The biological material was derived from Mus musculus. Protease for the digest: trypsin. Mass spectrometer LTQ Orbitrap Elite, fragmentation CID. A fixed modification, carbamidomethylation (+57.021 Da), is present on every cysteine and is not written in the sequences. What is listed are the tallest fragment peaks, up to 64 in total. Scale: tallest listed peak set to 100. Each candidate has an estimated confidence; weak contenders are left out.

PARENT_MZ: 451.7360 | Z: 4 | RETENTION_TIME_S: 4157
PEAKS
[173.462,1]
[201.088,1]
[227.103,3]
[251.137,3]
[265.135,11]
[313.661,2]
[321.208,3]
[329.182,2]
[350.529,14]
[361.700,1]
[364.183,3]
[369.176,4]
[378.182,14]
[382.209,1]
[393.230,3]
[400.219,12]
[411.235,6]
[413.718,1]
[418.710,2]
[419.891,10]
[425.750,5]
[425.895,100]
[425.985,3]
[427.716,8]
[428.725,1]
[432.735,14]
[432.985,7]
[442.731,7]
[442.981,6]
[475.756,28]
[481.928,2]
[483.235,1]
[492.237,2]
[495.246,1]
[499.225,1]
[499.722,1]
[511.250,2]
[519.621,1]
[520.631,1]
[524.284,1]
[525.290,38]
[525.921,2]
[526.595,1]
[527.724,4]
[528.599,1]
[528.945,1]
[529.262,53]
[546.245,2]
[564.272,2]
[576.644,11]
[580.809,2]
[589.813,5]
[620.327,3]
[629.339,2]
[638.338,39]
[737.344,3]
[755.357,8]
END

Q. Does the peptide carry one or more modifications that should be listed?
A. No, none.

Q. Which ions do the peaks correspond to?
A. 361.700 y(5)(2+), 411.235 y(6)(2+), 475.756 y(7)(2+), 525.290 y(8)(2+), 350.529 y(8)(3+), 589.813 y(9)(2+), 638.338 y(10)(2+), 425.895 y(10)(3+), 329.182 b(3), 400.219 b(4), 529.262 b(5), 265.135 b(5)(2+), 313.661 b(6)(2+), 755.357 b(7), 378.182 b(7)(2+), 427.716 b(8)(2+), 492.237 b(9)(2+), 580.809 y(9)-18(2+), 629.339 y(10)-18(2+), 382.209 b(4)-18, 511.250 b(5)-18, 737.344 b(7)-18, 369.176 b(7)-18(2+), 418.710 b(8)-18(2+), 483.235 b(9)-18(2+), 201.088 int AE, 227.103 int EP

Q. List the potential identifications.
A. KAEAEPEVEVEVYRR
Probability: 99%

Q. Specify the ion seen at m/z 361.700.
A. What appears at m/z 361.700 is y(5)(2+), namely the last 5 residues (EVYRR), charge 2+.